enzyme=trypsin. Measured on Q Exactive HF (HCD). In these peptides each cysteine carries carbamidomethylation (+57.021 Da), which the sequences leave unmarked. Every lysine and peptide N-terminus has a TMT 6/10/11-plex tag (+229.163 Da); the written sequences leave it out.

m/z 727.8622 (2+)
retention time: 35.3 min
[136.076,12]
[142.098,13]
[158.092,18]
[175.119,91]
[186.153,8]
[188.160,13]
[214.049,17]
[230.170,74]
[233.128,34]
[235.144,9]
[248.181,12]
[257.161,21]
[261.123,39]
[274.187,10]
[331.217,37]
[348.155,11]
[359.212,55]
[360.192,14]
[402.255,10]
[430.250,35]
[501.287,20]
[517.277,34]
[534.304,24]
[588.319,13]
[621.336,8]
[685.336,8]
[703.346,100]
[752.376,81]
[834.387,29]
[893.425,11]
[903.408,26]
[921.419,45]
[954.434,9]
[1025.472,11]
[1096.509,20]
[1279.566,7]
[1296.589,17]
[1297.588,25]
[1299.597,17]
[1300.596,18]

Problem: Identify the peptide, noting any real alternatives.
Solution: EAASDMSPYVR
Assignment confidence: 99%

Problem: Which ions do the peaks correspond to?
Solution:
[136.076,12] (immonium Y)
[142.098,13] (none)
[158.092,18] (y1-17)
[175.119,91] (y1)
[186.153,8] (none)
[188.160,13] (none)
[214.049,17] (none)
[230.170,74] (cleaved tag)
[233.128,34] (int PY-28)
[235.144,9] (none)
[248.181,12] (none)
[257.161,21] (y2-17)
[261.123,39] (int PY)
[274.187,10] (y2)
[331.217,37] (a1)
[348.155,11] (int SPY)
[359.212,55] (b1)
[360.192,14] (int PYV)
[402.255,10] (a2)
[430.250,35] (b2)
[501.287,20] (b3)
[517.277,34] (y4-17)
[534.304,24] (y4)
[588.319,13] (b4)
[621.336,8] (y5)
[685.336,8] (b5-18)
[703.346,100] (b5)
[752.376,81] (y6)
[834.387,29] (b6)
[893.425,11] (a7)
[903.408,26] (b7-18)
[921.419,45] (b7)
[954.434,9] (y8)
[1025.472,11] (y9)
[1096.509,20] (y10)
[1279.566,7] (none)
[1296.589,17] (none)
[1297.588,25] (none)
[1299.597,17] (none)
[1300.596,18] (none)

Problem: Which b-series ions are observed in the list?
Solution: b1, b2, b3, b4, b5, b6 and b7.